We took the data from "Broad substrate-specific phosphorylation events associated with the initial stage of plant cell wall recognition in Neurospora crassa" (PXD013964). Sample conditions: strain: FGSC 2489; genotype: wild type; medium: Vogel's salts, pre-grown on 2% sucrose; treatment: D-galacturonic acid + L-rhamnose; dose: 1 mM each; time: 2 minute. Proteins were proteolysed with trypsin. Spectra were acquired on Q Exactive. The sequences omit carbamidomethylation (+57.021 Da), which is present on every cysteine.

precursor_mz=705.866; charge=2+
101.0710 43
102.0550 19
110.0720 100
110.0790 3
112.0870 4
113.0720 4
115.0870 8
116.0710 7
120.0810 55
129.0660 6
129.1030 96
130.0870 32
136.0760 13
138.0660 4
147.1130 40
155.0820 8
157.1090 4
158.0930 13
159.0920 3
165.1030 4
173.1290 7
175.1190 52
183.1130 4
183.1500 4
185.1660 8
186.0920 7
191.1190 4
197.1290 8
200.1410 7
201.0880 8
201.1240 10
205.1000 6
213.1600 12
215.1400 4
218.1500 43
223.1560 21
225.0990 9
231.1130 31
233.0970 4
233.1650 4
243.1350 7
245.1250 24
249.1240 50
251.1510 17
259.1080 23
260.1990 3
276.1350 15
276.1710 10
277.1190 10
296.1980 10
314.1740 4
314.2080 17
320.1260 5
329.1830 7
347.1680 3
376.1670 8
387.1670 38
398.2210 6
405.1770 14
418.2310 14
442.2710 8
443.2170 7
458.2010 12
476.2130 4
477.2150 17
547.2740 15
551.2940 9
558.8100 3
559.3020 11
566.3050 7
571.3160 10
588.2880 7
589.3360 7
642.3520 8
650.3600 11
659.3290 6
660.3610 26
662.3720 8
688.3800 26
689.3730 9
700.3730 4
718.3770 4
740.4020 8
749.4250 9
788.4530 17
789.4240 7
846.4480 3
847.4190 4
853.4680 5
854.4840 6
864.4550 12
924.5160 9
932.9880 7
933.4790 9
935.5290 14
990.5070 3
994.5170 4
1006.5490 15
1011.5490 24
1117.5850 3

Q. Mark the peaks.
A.
147.1130  y1
218.1500  y2
418.2310  y4
547.2740  y5
660.3610  y6
788.4530  y7
935.5290  y8
1006.5490  y9
277.1190  b2
405.1770  b3
476.2130  b4
864.4550  b7
129.1030  y1-18
130.0870  y1-17
200.1410  y2-18
201.1240  y2-17
329.1830  y3-18
642.3520  y6-18
1117.5850  y10-17
558.8100  y10-18^2
559.3020  y10-17^2
259.1080  b2-18
387.1670  b3-18
458.2010  b4-18
846.4480  b7-18
588.2880  b10-18^2
102.0550  a1
249.1240  a2
314.1740  LEA internal
443.2170  LEAE internal
101.0710  immonium Q
120.0810  immonium F

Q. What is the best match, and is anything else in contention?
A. EFQAFKLEAEAK
ID confidence: firm, 99%

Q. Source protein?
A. ELK domain-containing protein (NCU04826, Q7S6K9), residues 1285 to 1296.

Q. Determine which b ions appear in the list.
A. b2, b3, b4 and b7.

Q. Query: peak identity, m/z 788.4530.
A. The identity of the m/z 788.4530 peak is y7: the last 7 residues (KLEAEAK), charge 1+.